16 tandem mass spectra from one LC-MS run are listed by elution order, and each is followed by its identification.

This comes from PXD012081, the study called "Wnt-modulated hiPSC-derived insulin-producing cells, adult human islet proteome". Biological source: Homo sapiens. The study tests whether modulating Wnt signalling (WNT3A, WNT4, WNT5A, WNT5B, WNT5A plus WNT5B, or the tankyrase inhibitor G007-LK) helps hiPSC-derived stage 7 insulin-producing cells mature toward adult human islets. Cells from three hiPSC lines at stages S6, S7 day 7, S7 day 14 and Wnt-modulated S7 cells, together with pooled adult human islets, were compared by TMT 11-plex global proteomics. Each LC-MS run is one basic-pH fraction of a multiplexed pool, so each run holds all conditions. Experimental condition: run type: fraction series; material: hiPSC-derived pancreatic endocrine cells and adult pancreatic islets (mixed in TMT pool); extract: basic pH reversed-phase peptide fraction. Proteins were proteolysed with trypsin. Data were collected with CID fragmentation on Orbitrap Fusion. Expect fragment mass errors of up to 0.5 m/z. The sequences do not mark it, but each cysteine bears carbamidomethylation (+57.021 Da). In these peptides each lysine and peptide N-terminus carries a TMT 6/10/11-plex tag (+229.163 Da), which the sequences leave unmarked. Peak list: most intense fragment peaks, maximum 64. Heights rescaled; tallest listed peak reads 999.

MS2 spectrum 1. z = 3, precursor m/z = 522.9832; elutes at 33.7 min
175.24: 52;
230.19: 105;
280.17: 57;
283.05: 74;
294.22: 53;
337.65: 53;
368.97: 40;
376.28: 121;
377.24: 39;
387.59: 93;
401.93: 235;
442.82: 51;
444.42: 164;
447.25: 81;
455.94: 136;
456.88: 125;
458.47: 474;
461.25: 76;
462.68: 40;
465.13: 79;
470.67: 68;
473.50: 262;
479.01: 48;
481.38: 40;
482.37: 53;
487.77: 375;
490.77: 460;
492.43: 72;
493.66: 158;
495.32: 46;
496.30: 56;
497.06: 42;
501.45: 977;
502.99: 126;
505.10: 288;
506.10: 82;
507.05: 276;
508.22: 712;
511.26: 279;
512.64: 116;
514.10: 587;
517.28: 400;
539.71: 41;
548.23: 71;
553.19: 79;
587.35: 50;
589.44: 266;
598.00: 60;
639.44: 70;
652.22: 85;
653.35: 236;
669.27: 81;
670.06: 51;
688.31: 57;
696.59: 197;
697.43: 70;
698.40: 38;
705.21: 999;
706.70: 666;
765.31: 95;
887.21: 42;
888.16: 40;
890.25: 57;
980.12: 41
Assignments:
  175.24 y(1)
  294.22 b(1)++
  401.93 b(3)++
  447.25 y(7)++
  458.47 b(4)++
  490.77 y(8)++
  508.22 b(5)++
  517.28 parent-H2O+++
  553.19 y(4)
  587.35 b(1)
  589.44 b(6)++
  652.22 y(5)
  653.35 b(7)++
  765.31 y(6)
Hits:
1. KSQLVYQSR (confident)
Molecular formula: C64[13C]8H121N17[15N]2O19
Protein's organism: Homo sapiens

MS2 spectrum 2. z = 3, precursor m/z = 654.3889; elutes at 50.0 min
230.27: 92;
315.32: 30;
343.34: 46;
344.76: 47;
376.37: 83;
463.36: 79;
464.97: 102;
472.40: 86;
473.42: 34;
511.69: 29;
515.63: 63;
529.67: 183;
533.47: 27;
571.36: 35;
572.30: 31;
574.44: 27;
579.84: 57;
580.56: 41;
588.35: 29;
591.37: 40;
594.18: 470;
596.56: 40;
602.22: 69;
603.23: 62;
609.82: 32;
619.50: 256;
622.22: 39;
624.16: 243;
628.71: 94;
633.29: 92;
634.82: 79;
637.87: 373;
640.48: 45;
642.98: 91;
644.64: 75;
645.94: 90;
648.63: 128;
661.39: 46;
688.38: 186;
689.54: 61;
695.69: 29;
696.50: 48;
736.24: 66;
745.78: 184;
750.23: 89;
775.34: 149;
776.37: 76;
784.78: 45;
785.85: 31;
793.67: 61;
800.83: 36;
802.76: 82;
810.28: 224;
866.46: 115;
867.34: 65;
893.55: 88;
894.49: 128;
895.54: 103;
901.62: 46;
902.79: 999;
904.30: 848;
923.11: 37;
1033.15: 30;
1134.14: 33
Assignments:
  315.32 a(1)
  343.34 b(1)
  344.76 y(4)++
  376.37 y(1)
  463.36 y(2)
  464.97 b(4)++
  472.40 b(2)
  473.42 b(2) isotope
  529.67 b(5)++
  571.36 b(3)
  591.37 y(3)
  594.18 b(6)++
  628.71 b(7)-H2O++ or b(7)-NH3++
  637.87 b(7)++
  648.63 parent-H2O+++
  688.38 y(4)
  689.54 y(4) isotope
  745.78 y(9)++
  750.23 b(9)++
  775.34 y(5)
  776.37 y(5) isotope
  793.67 b(10)++
  810.28 y(10)++
  904.30 y(6)
Hits:
1. IEVKEESPQSK (confident)
Molecular formula: C78[13C]12H152N17[15N]3O27
Protein's organism: Homo sapiens

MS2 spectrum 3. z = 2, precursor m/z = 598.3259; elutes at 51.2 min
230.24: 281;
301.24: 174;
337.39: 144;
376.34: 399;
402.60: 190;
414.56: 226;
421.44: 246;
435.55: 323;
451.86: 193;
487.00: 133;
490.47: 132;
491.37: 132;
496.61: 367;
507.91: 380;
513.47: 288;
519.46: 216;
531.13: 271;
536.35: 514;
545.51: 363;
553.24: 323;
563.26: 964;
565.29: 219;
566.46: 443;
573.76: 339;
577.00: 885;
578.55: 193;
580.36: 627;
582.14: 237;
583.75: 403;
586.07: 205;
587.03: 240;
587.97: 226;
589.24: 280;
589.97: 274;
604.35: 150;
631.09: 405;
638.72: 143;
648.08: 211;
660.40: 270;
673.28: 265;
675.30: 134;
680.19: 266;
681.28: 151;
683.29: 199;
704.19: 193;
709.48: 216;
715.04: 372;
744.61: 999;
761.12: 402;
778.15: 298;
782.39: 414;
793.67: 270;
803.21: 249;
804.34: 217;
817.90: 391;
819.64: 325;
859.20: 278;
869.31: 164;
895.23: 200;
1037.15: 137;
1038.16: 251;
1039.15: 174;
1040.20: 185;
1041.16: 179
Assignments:
  301.24 b(1)
  414.56 b(2)
  513.47 b(3)
  536.35 y(5)
  660.40 b(4)
  683.29 y(6)
  782.39 y(7)
Hits:
1. AIVFSGCGR (fairly confident)
Molecular formula: C49[13C]4H87N14[15N]O14S
Protein's organism: Homo sapiens

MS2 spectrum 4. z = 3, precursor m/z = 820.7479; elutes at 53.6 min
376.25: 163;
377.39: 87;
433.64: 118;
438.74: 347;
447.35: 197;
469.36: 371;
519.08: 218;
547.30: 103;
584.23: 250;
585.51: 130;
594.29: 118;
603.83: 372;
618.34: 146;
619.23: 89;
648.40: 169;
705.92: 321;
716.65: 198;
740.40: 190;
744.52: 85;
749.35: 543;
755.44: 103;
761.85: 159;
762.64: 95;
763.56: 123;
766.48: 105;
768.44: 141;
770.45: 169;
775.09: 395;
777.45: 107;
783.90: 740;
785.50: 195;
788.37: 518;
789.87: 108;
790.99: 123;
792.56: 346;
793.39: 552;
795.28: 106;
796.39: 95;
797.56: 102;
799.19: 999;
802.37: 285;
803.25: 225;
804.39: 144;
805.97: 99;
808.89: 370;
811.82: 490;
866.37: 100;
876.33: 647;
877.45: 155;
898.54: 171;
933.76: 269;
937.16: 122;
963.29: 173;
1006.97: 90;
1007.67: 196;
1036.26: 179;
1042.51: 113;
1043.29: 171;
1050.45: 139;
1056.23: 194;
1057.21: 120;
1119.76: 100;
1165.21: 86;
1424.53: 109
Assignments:
  376.25 y(1)
  438.74 y(6)++
  447.35 y(2)
  469.36 b(7)++
  519.08 b(8)++
  547.30 b(9)++
  594.29 y(3)
  648.40 b(11)++ or y(4)-NH3
  705.92 b(12)++
  740.40 b(13)-H2O++
  749.35 b(13)++
  783.90 b(14)-H2O++
  866.37 b(6)
  876.33 y(6)
  877.45 y(6) isotope
  898.54 b(16)++
  1007.67 b(18)++
  1043.29 b(19)++
  1050.45 y(8)
  1424.53 y(12)
Hits:
1. AHSPMIAVGSDDSSPNAM(ox)AK (confident)
Molecular formula: C97[13C]8H172N26[15N]2O35S2
Protein's organism: Homo sapiens

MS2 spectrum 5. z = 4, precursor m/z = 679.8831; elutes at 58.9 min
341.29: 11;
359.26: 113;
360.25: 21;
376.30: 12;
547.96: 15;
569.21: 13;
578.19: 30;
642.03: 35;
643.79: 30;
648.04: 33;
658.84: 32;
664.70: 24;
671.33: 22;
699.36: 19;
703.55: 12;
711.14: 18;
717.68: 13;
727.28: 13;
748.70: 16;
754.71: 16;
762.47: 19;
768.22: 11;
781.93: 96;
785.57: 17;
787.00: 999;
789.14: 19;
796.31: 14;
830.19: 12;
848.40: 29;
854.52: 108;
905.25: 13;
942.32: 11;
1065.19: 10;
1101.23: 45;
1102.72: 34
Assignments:
  359.26 y(3)
  360.25 y(3) isotope
  578.19 y(8)++
  781.93 b(12)++
  787.00 b(17)+++
  848.40 b(19)+++
Hits:
1. GASSAGEASEKEPLKLDPSR (fairly confident)
Molecular formula: C108[13C]12H201N28[15N]3O39
Protein's organism: Homo sapiens

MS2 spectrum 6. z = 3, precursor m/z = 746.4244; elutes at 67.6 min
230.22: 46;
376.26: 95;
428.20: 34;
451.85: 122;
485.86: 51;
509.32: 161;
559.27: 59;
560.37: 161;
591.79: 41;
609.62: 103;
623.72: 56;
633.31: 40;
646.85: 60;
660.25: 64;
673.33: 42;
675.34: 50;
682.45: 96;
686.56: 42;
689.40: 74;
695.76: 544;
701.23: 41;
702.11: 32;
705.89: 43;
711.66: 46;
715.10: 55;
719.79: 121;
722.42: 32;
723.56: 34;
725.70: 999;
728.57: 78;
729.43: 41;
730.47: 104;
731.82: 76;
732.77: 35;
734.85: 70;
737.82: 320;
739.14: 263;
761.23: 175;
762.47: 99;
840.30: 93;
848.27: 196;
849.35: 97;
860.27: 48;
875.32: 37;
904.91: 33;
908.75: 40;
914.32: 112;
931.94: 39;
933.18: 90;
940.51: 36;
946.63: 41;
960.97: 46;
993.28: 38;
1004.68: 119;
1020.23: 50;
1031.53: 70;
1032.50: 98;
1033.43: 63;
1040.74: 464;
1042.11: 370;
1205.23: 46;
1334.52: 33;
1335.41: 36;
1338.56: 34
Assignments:
  376.26 y(1)
  559.27 b(3)
  560.37 y(12)+++
  609.62 b(7)++
  660.25 y(4)
  689.40 y(9)++
  695.76 b(9)++
  739.14 y(10)++
  761.23 b(5)
  840.30 y(12)++
  848.27 y(6)
  849.35 y(6) isotope
  860.27 b(6)
  960.97 y(14)++
Hits:
1. SLESDVKGDTSGNLK (confident)
Molecular formula: C87[13C]12H168N21[15N]3O33
Protein's organism: Homo sapiens

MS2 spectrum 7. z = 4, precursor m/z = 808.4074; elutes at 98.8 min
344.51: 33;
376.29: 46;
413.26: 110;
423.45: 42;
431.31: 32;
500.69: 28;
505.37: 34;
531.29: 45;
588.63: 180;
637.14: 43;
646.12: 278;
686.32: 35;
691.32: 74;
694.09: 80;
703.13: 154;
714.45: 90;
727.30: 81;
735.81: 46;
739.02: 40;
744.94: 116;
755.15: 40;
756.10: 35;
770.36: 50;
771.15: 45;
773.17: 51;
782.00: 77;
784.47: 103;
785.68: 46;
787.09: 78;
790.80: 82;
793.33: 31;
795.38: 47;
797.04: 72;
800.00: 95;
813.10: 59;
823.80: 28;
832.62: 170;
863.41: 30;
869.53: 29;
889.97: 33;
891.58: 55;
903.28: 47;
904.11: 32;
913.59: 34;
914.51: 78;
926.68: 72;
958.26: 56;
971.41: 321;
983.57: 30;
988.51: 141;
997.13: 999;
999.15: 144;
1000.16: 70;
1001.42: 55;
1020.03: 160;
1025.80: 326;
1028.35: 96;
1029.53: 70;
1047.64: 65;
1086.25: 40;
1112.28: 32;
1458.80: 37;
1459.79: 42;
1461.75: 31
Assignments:
  423.45 b(3)++
  588.63 b(6)++
  646.12 b(7)++
  691.32 y(5)
  694.09 b(8)-H2O++
  703.13 b(8)++
  727.30 y(12)++
  744.94 b(16)+++
  784.47 b(9)++
  832.62 y(15)++
  889.97 b(12)++
  971.41 y(17)++
  1028.35 y(18)++
  1086.25 y(19)++
Hits:
1. EKETNDDNYGPGPSLRPPNVACWR (confident)
Molecular formula: C134[13C]8H218N38[15N]2O44S
Protein's organism: Homo sapiens

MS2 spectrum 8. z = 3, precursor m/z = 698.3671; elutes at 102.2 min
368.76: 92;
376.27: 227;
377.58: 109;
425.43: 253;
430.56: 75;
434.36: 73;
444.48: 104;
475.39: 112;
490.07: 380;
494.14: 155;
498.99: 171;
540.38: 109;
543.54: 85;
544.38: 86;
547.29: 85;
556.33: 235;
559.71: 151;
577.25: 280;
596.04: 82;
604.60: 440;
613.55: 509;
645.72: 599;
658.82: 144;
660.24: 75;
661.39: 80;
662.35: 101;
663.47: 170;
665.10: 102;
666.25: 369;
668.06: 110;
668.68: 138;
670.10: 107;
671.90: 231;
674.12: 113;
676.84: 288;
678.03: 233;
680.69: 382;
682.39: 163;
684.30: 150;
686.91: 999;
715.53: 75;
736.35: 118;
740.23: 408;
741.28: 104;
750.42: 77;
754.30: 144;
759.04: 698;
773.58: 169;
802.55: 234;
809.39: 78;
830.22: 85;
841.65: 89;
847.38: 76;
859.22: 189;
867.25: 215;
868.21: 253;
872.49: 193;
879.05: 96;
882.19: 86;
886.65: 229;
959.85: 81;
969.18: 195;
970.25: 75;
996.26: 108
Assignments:
  490.07 y(3)
  498.99 b(7)++
  556.33 b(3)
  577.25 y(4)
  613.55 y(9)++ or b(9)++
  670.10 y(10)++
  736.35 b(5)-H2O
  740.23 y(5)
  741.28 y(5) isotope
  754.30 b(5)
  759.04 b(11)++
  802.55 b(12)++
  867.25 b(6)
  868.21 y(6)
  959.85 b(14)++
  969.18 y(7)
  970.25 y(7) isotope
Hits:
1. VVQPTLEQTQYSWER (confident)
Molecular formula: C91[13C]4H146N23[15N]O29
Protein's organism: Homo sapiens

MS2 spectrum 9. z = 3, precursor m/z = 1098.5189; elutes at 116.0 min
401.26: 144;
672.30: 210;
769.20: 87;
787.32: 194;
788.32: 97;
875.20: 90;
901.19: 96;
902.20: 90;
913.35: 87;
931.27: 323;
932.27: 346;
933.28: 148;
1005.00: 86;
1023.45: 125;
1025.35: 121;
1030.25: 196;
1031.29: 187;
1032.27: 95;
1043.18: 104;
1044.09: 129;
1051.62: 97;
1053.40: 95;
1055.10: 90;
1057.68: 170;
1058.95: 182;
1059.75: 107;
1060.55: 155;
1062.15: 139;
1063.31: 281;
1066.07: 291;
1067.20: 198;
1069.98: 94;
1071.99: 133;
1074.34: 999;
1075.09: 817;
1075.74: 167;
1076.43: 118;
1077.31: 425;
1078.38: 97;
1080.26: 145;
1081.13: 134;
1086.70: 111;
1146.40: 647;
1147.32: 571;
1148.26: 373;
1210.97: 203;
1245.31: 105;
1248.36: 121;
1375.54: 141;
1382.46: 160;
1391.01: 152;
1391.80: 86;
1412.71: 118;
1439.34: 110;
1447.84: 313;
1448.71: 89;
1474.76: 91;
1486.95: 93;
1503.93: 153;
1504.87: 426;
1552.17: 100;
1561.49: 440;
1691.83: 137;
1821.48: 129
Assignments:
  401.26 y(3)
  672.30 b(4)
  769.20 b(5)-NH3 or y(7)-H2O
  787.32 y(7)
  788.32 y(7) isotope
  901.19 b(6)
  913.35 y(9)-H2O
  931.27 y(9)
  1025.35 b(16)++
  1030.25 b(7)
  1074.34 b(17)++
  1146.40 y(11)
  1147.32 y(11) isotope
  1375.54 b(10)
  1391.01 b(24)++
  1474.76 y(14)
  1503.93 b(26)++
Hits:
1. QNSLNDEGCQSDLEDNVSQGSSDALLLR (fairly confident)
Molecular formula: C129[13C]4H218N39[15N]O55S
Protein's organism: Homo sapiens

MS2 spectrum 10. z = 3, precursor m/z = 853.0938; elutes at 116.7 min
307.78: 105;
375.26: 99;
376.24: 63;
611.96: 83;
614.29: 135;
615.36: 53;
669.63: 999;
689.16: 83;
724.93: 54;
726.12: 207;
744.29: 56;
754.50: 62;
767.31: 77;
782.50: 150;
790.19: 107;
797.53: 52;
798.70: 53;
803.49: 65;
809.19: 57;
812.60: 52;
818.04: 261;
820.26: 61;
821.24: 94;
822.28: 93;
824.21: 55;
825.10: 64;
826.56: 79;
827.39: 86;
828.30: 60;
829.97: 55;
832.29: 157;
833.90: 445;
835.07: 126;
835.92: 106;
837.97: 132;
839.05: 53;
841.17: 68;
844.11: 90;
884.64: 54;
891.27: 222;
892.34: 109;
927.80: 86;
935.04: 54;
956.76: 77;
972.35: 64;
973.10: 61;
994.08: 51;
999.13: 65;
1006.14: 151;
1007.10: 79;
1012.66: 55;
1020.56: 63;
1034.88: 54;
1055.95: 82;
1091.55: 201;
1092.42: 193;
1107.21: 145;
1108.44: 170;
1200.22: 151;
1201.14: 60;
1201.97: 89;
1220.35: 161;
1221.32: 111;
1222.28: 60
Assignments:
  307.78 b(3)++
  375.26 y(3)
  611.96 b(9)++
  614.29 b(3)
  615.36 b(3) isotope
  669.63 b(10)++
  689.16 y(6)
  726.12 b(11)++
  744.29 b(4)-NH3
  790.19 y(7)
  833.90 b(13)++
  891.27 y(8)
  892.34 y(8) isotope
  935.04 b(15)++
  972.35 y(18)++
  1006.14 y(9)
  1007.10 y(9) isotope
  1107.21 y(10)
  1108.44 y(20)++
  1220.35 y(11)
  1221.32 y(11) isotope
Hits:
1. LRDFPGSGYDLTDTTQADLSR (confident)
Molecular formula: C107[13C]4H174N29[15N]O39
Protein's organism: Homo sapiens

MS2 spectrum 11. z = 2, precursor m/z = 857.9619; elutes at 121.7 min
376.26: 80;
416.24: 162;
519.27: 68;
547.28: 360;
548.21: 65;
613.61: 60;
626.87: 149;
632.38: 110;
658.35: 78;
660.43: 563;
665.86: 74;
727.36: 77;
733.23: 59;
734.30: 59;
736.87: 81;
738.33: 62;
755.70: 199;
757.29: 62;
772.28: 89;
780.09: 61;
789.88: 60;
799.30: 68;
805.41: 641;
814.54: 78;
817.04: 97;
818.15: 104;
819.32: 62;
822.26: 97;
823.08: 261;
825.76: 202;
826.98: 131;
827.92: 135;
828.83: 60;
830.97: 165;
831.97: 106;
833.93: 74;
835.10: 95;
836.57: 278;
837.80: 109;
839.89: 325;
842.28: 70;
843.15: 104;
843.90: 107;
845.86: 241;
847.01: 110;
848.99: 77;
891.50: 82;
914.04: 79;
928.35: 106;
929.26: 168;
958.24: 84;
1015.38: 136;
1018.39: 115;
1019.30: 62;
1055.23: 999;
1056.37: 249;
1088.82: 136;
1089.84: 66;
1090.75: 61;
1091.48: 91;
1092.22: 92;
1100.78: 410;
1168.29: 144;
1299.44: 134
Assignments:
  416.24 b(1)
  547.28 b(2)
  548.21 b(2) isotope
  632.38 a(3)
  658.35 y(6)-H2O
  660.43 b(3)
  733.23 y(7)
  757.29 b(4)
  848.99 parent-H2O++
  958.24 y(9)
  1055.23 y(10)
  1056.37 y(10) isotope
  1168.29 y(11)
  1299.44 y(12)
Hits:
1. WMLPPQGAISETR (fairly confident)
Molecular formula: C74[13C]4H124N19[15N]O21S
Protein's organism: Homo sapiens

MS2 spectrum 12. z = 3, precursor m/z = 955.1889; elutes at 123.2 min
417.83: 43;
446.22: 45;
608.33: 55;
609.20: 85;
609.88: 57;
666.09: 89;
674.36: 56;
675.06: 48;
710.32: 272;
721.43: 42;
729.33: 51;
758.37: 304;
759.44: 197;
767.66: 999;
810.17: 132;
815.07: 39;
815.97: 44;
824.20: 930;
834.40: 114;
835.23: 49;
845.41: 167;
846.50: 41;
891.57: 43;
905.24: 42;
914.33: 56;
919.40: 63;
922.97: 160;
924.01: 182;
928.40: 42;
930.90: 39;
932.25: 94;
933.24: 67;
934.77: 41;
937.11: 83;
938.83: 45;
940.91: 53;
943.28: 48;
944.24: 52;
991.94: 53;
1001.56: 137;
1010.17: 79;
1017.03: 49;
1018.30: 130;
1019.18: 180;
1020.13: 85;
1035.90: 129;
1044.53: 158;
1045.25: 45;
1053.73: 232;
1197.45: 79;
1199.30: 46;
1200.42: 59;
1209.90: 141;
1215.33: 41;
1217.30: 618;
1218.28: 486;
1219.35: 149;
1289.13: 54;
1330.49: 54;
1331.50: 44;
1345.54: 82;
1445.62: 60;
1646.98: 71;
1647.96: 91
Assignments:
  417.83 b(5)++
  446.22 y(4)
  609.20 y(12)++
  666.09 y(13)++
  674.36 b(10)++
  710.32 b(11)++
  721.43 b(4)
  767.66 b(12)++
  815.97 y(16)++
  824.20 b(13)++
  834.40 b(5)
  835.23 b(5) isotope
  845.41 y(8)
  846.50 y(8) isotope
  919.40 a(6)
  922.97 b(15)++
  932.25 y(9)
  933.24 y(9) isotope
  1010.17 b(17)++
  1018.30 b(7)
  1019.18 y(10)
  1020.13 y(10) isotope
  1044.53 b(18)-H2O++
  1053.73 b(18)++
  1209.90 b(21)++
  1217.30 y(12)
  1218.28 y(12) isotope
  1345.54 b(24)++
  1445.62 y(14)
Hits:
1. HQILLLASQNADLPTSSSPSQGTLR (confident)
Molecular formula: C120[13C]4H208N35[15N]O41
Protein's organism: Homo sapiens

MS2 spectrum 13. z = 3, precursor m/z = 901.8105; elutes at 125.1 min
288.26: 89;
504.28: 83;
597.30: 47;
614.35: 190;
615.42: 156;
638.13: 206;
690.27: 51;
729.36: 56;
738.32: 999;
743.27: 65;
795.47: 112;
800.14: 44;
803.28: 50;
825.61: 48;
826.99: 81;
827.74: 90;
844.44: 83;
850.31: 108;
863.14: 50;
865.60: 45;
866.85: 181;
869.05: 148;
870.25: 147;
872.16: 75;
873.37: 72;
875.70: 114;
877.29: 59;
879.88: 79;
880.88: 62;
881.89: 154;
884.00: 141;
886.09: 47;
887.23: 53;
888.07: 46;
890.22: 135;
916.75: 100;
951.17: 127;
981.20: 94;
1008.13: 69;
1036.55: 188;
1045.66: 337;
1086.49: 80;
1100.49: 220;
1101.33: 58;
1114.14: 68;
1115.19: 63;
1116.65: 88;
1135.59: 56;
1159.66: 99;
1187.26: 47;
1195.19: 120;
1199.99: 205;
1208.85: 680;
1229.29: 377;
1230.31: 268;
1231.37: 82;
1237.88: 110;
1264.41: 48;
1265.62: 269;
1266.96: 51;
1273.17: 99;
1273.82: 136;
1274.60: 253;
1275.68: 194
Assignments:
  288.26 y(2)
  504.28 y(4)
  597.30 b(3)-NH3
  614.35 b(3)
  638.13 y(9)++
  690.27 y(6)
  738.32 y(11)++
  743.27 b(4)
  795.47 y(12)++
  803.28 y(7)
  916.75 y(14)++
  951.17 b(12)++
  981.20 y(15)++
  1036.55 y(16)-H2O++ or b(14)++
  1045.66 y(16)++
  1086.49 a(7)
  1100.49 b(15)++
  1159.66 y(18)++
  1208.85 b(17)++
  1229.29 b(8)
  1230.31 b(8) isotope
  1265.62 b(18)++
  1274.60 y(9)
  1275.68 y(9) isotope
Hits:
1. RLDEELEDAEKNLGESEIR (confident)
Molecular formula: C108[13C]8H193N29[15N]2O42
Protein's organism: Homo sapiens

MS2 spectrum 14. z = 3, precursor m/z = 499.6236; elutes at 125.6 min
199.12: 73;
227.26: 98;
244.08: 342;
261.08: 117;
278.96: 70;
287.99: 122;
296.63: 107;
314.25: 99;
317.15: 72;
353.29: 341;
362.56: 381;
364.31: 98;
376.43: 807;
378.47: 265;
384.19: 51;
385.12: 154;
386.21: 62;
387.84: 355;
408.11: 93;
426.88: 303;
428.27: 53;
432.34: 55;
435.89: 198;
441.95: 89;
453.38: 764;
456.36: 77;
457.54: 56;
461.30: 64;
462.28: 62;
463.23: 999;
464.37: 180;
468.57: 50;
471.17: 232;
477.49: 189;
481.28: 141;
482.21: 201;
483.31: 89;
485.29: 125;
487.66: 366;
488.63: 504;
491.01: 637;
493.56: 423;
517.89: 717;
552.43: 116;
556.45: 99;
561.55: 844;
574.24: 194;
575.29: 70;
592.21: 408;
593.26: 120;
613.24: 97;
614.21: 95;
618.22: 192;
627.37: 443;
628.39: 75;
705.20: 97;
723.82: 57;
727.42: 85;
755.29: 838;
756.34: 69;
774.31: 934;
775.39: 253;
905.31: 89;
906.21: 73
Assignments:
  296.63 y(3)++
  314.25 b(4)++
  362.56 y(4)++
  376.43 y(1)
  387.84 b(5)++
  435.89 y(5)++
  453.38 b(6)++
  463.23 y(2)
  464.37 y(2) isotope
  471.17 y(6)++
  493.56 parent-H2O+++
  517.89 b(7)++
  552.43 b(8)-H2O++
  556.45 b(3)
  561.55 b(8)++
  574.24 y(3)-H2O
  592.21 y(3)
  593.26 y(3) isotope
  627.37 b(4)
  628.39 b(4) isotope
  774.31 b(5)
  775.39 b(5) isotope
  905.31 b(6)
Hits:
1. LNVAFMESK (confident)
Molecular formula: C62[13C]8H115N13[15N]2O18S
Protein's organism: Homo sapiens

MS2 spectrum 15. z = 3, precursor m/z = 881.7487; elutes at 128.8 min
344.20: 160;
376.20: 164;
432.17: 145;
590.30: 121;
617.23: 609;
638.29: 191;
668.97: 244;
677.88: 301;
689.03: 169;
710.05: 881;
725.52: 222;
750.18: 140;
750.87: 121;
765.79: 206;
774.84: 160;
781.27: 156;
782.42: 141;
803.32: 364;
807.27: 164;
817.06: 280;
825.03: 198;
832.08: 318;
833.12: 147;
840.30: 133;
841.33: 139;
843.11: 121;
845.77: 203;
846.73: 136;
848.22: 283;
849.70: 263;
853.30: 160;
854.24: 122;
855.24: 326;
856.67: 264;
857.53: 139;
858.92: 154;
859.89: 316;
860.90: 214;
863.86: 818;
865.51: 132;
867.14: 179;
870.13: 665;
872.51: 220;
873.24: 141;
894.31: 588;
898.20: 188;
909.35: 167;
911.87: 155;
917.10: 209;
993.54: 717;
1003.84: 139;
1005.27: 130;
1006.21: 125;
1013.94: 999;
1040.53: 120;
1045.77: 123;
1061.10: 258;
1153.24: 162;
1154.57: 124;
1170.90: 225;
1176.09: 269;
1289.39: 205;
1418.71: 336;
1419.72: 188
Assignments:
  432.17 y(3)
  617.23 y(5)
  677.88 b(10)++
  689.03 y(12)++
  781.27 b(5)
  803.32 y(6)
  863.86 b(14)++
  894.31 b(6)
  911.87 b(15)-H2O++
  917.10 y(7)
  993.54 b(7)
  1013.94 b(16)++
  1153.24 b(8)
  1170.90 b(19)++
  1289.39 y(11)
Hits:
1. FSESTIVCNSLDGSNWGQEQR (confident)
Molecular formula: C108[13C]4H172N31[15N]O40S
Protein's organism: Homo sapiens

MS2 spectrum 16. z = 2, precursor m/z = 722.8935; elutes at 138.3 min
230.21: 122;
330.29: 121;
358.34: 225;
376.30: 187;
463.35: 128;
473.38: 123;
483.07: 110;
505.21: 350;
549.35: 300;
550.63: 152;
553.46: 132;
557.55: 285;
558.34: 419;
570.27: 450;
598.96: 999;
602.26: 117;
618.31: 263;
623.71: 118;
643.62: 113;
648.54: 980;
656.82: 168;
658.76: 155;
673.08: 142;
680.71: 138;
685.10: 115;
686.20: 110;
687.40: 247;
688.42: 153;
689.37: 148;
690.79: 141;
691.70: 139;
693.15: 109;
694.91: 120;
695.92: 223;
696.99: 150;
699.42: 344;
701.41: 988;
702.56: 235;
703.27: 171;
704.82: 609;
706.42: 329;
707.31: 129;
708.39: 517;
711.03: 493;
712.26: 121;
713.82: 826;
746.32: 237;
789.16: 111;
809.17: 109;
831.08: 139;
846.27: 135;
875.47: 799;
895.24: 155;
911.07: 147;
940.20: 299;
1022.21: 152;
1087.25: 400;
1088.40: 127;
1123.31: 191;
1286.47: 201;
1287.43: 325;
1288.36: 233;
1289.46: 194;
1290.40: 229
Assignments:
  330.29 a(1)
  358.34 b(1)
  505.21 b(2)
  570.27 y(4)
  618.31 b(3)
  699.42 y(5)
  713.82 parent-H2O++
  746.32 b(4)
  875.47 b(5)
  940.20 y(7)
  1087.25 y(8)
  1088.40 y(8) isotope
Hits:
1. QFIQEFTFR (confident)
Molecular formula: C66[13C]4H102N15[15N]O17
Protein's organism: Homo sapiens